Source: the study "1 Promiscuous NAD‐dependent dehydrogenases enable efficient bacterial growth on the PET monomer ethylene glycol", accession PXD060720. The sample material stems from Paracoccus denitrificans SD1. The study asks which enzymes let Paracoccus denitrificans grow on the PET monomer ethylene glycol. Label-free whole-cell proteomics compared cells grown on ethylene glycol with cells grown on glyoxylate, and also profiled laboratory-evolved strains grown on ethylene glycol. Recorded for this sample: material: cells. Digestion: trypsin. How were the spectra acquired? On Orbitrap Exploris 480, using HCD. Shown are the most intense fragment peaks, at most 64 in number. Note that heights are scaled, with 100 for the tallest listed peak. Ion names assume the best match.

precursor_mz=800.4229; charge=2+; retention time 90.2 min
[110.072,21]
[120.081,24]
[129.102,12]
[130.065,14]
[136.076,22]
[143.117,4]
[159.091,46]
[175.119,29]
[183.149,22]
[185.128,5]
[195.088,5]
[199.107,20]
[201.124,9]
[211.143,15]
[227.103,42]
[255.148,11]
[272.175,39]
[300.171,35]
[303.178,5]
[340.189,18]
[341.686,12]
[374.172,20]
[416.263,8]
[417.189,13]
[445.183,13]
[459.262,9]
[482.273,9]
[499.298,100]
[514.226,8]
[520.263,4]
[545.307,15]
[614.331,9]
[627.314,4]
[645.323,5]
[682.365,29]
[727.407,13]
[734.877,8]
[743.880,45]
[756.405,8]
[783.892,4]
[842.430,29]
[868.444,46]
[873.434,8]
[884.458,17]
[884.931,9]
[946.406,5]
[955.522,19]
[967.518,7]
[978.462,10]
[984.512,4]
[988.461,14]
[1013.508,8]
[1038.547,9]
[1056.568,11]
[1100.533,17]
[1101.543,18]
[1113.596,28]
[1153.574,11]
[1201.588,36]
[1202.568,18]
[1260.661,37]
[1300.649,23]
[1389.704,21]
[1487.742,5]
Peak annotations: y1 175.119; y4 499.298; y5 614.331; y6 727.407; y7 842.430; y8 955.522; y9 1056.568; y10 1113.596; y11 1260.661; y12 1389.704; y13++ 743.880; b2 211.143; b3 340.189; b6 645.323; b8 873.434; b10 1101.543; y4-NH3 482.273; y9-H2O 1038.547; y13-H2O++ 734.877; b6-H2O 627.314; a2 183.149; internal PE-CO 199.107; internal PE 227.103; internal PEF 374.172; immonium F 120.081
Plausible peptides: {"IPEFGTLDLDPLNR": 0.99}
PTMs: none | Formula: C72H114N18O23 | Calculated mass: 1598.8304 Da | Precursor mass error: +0.5 ppm | Bond coverage: 11 of 13 | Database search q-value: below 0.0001 | From protein: Major facilitator superfamily (MFS) profile domain-containing protein (Pden_0803, A1B071) | Organism: Paracoccus denitrificans | Precursor neutral mass: 1598.831 Da
Probably mixed in: WLVTSEGAFSYLAR/2 at m/z 800.41, with b2 300.171; y6 756.405; y8 884.458; y9 1013.508; y10 1100.533; y11 1201.588; y12 1300.649